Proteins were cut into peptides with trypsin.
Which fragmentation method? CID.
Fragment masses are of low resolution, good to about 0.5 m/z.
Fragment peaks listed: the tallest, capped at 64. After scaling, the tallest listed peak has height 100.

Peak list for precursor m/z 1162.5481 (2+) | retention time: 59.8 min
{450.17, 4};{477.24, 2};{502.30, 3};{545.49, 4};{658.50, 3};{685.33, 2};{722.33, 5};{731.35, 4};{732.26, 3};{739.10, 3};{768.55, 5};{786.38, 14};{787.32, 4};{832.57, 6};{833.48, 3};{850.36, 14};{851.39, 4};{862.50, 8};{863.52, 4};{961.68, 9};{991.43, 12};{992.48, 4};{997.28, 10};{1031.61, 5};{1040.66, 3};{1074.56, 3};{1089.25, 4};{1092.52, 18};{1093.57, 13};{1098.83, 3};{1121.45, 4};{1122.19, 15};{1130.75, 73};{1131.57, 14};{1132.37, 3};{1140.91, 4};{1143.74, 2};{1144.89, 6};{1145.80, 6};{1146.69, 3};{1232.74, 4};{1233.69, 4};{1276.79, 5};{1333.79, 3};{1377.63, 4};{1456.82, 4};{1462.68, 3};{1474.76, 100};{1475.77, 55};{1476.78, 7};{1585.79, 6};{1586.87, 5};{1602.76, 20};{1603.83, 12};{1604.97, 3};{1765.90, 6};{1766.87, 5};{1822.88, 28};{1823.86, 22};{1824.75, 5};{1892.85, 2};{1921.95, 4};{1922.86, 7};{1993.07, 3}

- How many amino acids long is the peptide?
  Number of residues: 21.

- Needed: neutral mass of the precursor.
  2323.082 Da. Working: subtract the proton mass 1.00728 from the m/z, then multiply by 2.

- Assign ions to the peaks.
  y6+ 731.35 | y7+ +M 862.50 | y8+ +E 991.43 | y9+ +T 1092.52 | y11+ +LA 1276.79 | y12+ +T 1377.63 | y13+ +P 1474.76 | y14+ +Q 1602.76 | y15+ +Y 1765.90 | y16+ +G 1822.88 | y17+ +V 1921.95 | y17++ 961.68 | y18+ +A 1993.07 | y18++ 997.28 | y19++ +S 1040.66 | y20++ +P 1089.25 | b5+ 502.30 | b7+ +GY 722.33 | b8+ +Q 850.36 | b12+ 1232.74 | b13+ +T 1333.79 | b14+ +E 1462.68 | b18+ 1892.85 | y9-H2O+ 1074.56 | y13-H2O+ 1456.82 | y14-NH3+ 1585.79 | b8+ M+1 851.39 | y7+ M+1 863.52 | y8+ M+1 992.48 | y9+ M+1 1093.57 | b12+ M+1 1233.69 | y13+ M+1 1475.77 | y14-NH3+ M+1 1586.87 | y14+ M+1 1603.83 | y15+ M+1 1766.87 | y16+ M+1 1823.86

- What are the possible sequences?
  M[Oxidation]PSAVGYQPTLATEMGELQER
Certainty: 0.99

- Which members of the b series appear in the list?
  b5, b7, b8, b12, b13, b14 and b18.

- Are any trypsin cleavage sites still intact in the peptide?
  No missed sites.

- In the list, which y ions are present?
  y6, y7, y8, y9, y11, y12, y13, y14, y15, y16, y17, y18, y19 and y20.